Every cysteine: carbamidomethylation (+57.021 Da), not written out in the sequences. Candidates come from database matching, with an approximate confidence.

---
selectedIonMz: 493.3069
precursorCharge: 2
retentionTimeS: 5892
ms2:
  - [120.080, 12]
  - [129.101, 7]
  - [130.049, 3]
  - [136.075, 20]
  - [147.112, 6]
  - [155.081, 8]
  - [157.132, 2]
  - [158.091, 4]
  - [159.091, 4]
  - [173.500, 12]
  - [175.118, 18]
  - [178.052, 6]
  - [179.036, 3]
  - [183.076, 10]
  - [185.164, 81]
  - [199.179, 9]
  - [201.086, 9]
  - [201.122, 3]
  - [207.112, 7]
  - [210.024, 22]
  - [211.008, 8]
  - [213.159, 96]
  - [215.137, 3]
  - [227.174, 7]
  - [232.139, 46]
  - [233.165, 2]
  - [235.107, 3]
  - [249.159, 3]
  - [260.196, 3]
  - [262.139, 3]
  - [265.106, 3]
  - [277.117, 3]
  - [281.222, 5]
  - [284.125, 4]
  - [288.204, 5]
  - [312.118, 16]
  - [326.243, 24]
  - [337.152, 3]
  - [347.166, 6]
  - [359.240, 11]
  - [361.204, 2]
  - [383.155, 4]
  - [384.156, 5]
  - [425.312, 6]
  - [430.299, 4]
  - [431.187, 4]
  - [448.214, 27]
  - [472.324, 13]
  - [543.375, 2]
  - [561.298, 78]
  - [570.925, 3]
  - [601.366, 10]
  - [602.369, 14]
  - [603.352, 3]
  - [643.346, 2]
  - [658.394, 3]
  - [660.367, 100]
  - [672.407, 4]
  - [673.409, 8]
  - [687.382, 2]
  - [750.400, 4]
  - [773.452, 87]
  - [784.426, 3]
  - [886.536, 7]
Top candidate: VLIVITDGR (confidence 0.98)
Chemical formula: C44H80N12O13
Explained intensity: 68%
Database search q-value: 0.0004
Observed mass: 984.599 Da
Fragment annotation: 158.091 -> y(1)-NH3; 175.118 -> y(1); 185.164 -> a(2); 199.179 -> int(LI-CO); 213.159 -> b(2); 215.137 -> int(IT); 227.174 -> int(LI); 232.139 -> y(2); 326.243 -> b(3); 347.166 -> y(3); 425.312 -> b(4); 431.187 -> y(4)-NH3; 448.214 -> y(4); 561.298 -> y(5); 643.346 -> y(6)-NH3; 660.367 -> y(6); 773.452 -> y(7); 886.536 -> y(8)

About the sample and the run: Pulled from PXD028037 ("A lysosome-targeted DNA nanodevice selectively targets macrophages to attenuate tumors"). This one is from Mus musculus. The protein sample was treated with trypsin for digestion. Recorded with HCD fragmentation (instrument: Orbitrap Fusion Lumos).